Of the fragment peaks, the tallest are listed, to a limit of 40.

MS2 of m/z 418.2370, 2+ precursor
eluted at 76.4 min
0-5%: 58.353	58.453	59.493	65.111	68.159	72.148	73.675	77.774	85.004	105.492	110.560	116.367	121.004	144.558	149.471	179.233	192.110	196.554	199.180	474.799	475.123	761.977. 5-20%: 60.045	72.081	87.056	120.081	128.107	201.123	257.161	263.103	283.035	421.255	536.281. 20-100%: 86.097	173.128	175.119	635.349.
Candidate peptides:
1. SIVDFVR: 95%
PTMs: none
Formula: C38H62N10O11
Calculated monoisotopic mass: 834.4600 Da
Intensity explained: 71%
Bonds covered: 4 of 6
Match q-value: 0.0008
Source protein: Carboxypeptidase A1 (CPA1, A0A671V027)
Location: 327-333
Protein's organism: Sparus aurata
Neutral mass: 834.459 Da
Residues whose order the peaks leave open: S1-I2, F5-V6
Explained peaks:
60.045  a1
72.081  imm. V
86.097  imm. L/I
120.081  imm. F
173.128  a2
175.119  y1
201.123  b2
257.161  y2-NH3
263.103  int. DF
421.255  y3
536.281  y4
635.349  y5

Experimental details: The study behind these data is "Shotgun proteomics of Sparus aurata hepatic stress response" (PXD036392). Origin (species): Sparus aurata. Experimental condition: material: liver; trial: overcrowding; time: 54 days. Enzyme used for proteolysis: trypsin. Acquisition was done on Q Exactive.